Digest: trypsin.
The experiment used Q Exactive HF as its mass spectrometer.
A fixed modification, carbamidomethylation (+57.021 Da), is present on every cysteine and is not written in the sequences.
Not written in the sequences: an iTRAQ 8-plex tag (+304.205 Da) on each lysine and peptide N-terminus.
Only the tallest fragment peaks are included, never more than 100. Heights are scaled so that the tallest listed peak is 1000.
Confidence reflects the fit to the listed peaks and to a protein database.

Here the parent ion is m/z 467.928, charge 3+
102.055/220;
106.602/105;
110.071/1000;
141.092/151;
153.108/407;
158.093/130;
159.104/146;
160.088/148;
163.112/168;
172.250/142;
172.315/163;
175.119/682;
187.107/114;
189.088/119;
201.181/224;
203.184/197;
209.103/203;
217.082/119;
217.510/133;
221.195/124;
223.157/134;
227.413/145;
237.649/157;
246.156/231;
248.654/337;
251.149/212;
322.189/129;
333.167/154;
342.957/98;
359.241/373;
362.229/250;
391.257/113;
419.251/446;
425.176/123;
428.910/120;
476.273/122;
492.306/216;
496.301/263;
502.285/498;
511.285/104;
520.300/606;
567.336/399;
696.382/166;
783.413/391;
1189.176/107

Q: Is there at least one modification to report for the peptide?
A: No.

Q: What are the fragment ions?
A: y1 +R (175.119) | y2 +A (246.156) | y3 +L (359.241) | y4 +H (496.301) | y4++ (248.654) | y5 +A (567.336) | y6 +E (696.382) | y7 +S (783.413) | b1 +G (362.229) | b2 +G (419.251) | b3 +T (520.300) | y1-NH3 (158.093) | b3-H2O (502.285) | a2 (391.257) | a3 (492.306) | int VS (187.107) | int SE-CO (189.088) | int AH (209.103) | int SE (217.082) | int HL-CO (223.157) | int HL (251.149) | int AHL (322.189) | int SEAH (425.176) | E immonium (102.055) | H immonium (110.071)

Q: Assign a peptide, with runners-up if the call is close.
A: GGTVSEAHLAR [99%]